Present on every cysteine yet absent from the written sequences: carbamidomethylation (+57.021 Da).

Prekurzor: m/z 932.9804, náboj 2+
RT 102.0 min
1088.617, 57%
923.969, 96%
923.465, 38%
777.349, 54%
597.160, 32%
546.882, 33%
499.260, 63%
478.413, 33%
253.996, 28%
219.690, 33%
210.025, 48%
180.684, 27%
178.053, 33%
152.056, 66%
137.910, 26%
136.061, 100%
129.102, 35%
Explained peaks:
499.260 → b4
777.349 → b6
923.969 → prec-H2O^2+
1088.617 → y10
Matches:
1) RLNDYDLNVTQATVSR (prob. 60%)
Precursor neutral mass: 1863.946 Da

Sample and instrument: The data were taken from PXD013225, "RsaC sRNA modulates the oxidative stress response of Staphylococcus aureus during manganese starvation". The sample material stems from Staphylococcus aureus. Conditions of this sample: material: cytoplasmic proteins; method: label-free nanoLC-MS/MS. Protease: trypsin.